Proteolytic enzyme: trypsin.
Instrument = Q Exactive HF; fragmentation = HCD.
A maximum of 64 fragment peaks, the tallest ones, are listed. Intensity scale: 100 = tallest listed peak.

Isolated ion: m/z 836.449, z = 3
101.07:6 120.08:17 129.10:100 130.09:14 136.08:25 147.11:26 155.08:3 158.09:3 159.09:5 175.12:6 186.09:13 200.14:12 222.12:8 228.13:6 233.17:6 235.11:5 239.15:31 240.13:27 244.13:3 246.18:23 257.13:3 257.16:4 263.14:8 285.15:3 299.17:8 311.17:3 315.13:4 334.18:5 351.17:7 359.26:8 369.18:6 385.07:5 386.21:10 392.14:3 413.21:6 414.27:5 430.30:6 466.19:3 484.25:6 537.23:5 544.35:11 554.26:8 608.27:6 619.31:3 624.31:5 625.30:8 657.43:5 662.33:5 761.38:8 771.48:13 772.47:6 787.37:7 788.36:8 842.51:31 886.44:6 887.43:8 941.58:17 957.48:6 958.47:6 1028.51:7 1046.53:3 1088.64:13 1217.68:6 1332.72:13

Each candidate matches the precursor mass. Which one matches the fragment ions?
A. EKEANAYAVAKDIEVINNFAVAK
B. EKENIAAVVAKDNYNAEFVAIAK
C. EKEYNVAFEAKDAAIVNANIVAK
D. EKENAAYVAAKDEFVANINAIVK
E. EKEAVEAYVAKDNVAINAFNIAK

Answer D: EKENAAYVAAKDEFVANINAIVK. Looking at matched b and y ions, we get 3 for A, 1 for B, 4 for C, 12 for D and 1 for E.

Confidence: 0.90
Ions assigned:
- 120.08: imm. F
- 129.10: y1-H2O
- 130.09: y1-NH3
- 136.08: imm. Y
- 147.11: y1
- 158.09: int. NA-CO
- 186.09: int. NA
- 200.14: int. AK
- 228.13: int. NI
- 235.11: int. AY
- 240.13: b2-H2O
- 244.13: int. KD
- 246.18: y2
- 257.13: int. NAA
- 263.14: int. YV
- 285.15: int. VAN
- 299.17: int. ANI
- 315.13: int. ENA
- 334.18: int. AYV
- 359.26: y3
- 369.18: b3-H2O
- 386.21: int. AAKD
- 392.14: int. DEF
- 413.21: int. ANIN
- 430.30: y4
- 544.35: y5
- 554.26: b5-H2O
- 625.30: b6-H2O
- 657.43: y6
- 771.48: y7
- 788.36: b7-H2O
- 842.51: y8
- 887.43: b8-H2O
- 941.58: y9
- 958.47: b9-H2O
- 1088.64: y10
- 1217.68: y11
- 1332.72: y12